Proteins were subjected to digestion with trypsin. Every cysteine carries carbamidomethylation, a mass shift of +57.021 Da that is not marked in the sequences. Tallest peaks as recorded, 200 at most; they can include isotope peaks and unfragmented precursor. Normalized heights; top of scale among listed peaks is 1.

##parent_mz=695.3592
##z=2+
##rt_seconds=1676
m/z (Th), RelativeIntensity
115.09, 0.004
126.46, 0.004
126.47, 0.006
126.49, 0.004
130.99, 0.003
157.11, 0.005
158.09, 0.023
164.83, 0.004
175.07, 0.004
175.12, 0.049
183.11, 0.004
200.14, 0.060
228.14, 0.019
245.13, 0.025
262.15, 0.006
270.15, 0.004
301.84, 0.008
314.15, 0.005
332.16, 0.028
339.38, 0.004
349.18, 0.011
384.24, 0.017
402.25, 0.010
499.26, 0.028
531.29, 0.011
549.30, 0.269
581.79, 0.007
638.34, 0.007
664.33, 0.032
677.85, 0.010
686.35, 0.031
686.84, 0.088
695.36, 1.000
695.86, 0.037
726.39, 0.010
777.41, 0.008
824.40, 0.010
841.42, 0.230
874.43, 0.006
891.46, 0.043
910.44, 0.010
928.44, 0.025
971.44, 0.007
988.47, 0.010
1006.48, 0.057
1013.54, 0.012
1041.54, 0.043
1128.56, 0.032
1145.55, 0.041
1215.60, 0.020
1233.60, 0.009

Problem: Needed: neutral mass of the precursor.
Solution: 1388.704 Da; that is (m/z − 1.00728) times 2.

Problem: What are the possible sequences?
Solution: NIRDNLDSLSSR, 0.99

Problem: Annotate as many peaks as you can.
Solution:
- y1-H2O, 157.11
- y1-NH3, 158.09
- int SS, 175.07
- y1, 175.12
- a2, 200.14
- b2, 228.14
- y2-NH3, 245.13
- y2, 262.15
- y3-NH3, 332.16
- y3, 349.18
- b3, 384.24
- b4, 499.26
- y5-H2O, 531.29
- y5, 549.30
- y10^2, 581.79
- y11^2, 638.34
- y6, 664.33
- p-H2O^2, 686.35
- p-NH3^2, 686.84
- p^2, 695.36
- p^2 isotope, 695.86
- b6, 726.39
- y7, 777.41
- b7-NH3, 824.40
- b7, 841.42
- y8-NH3, 874.43
- y8, 891.46
- b8-H2O, 910.44
- b8, 928.44
- y9-H2O, 988.47
- y9, 1006.48
- a9, 1013.54
- b9, 1041.54
- b10, 1128.56
- y10-NH3, 1145.55
- b11, 1215.60

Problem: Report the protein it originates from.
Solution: 2-oxoglutarate reductase (SMACR_04507, A0A8S8ZX46), residues 448 to 459.